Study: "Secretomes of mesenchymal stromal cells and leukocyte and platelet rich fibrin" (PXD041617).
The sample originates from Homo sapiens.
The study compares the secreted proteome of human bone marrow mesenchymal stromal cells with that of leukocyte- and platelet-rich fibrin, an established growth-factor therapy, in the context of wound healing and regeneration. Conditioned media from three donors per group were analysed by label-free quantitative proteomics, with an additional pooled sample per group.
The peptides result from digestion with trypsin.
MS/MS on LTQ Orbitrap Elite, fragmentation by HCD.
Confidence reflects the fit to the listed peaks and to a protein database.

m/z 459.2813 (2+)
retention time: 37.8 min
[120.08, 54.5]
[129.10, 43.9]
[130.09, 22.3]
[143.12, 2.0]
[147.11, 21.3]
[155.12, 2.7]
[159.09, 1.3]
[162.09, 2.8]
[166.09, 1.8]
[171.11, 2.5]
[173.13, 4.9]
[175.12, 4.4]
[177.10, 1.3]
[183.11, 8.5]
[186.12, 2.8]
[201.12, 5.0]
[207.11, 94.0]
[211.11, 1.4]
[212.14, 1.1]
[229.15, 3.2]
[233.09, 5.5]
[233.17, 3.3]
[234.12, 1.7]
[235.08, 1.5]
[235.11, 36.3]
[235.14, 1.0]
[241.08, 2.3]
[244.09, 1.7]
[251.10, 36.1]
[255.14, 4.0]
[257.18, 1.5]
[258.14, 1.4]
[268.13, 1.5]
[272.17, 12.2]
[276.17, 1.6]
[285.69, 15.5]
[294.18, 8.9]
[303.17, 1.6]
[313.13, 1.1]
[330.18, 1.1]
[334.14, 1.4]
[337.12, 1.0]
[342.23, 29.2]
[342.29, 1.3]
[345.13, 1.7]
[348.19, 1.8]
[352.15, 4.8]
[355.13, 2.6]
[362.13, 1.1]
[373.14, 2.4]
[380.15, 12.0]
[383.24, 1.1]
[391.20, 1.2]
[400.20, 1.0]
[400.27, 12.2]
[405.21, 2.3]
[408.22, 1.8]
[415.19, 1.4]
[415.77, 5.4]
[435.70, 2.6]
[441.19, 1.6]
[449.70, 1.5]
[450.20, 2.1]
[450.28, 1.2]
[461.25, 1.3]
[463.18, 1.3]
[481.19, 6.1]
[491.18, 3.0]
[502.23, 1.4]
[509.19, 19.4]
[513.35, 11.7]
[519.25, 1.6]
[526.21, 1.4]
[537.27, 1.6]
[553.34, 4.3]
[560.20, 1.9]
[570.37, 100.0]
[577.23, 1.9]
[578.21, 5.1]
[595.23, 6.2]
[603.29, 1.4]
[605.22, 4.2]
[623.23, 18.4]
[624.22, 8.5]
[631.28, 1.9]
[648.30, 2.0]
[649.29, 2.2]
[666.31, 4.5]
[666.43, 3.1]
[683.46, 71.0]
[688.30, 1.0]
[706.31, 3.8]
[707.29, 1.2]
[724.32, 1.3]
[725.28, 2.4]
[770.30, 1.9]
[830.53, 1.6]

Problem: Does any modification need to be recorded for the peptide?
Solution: Nope.

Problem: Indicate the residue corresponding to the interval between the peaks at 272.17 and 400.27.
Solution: Taking the difference yields 128.10, in agreement with lysine (K), residue mass 128.09.

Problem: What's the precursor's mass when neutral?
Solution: The value is 916.548 Da, the product of (m/z − 1.00728) and 2.

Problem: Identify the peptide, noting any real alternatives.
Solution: SFLGLKPR (prob. 0.99)

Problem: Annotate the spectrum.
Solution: 120.08 is Imm-F, 143.12 is internal LG-CO, 171.11 is internal LG, 175.12 is y1, 207.11 is a2, 235.11 is b2, 255.14 is y2-NH3, 257.18 is y4++, 272.17 is y2, 285.69 is y5++, 330.18 is b3-H2O, 342.23 is y6++, 348.19 is b3, 383.24 is y3-NH3, 400.27 is y3, 405.21 is b4, 415.77 is y7++, 450.28 is precursor-H2O++, 513.35 is y4, 553.34 is y5-NH3, 570.37 is y5, 666.43 is y6-NH3, 683.46 is y6

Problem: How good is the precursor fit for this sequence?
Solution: Against the calculated m/z of 459.2820, the error is -1.5 ppm.

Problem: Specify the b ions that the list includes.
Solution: b2, b3 and b4.

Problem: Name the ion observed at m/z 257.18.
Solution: At m/z 257.18: y4++, corresponding to the last 4 residues (LKPR), charge 2+.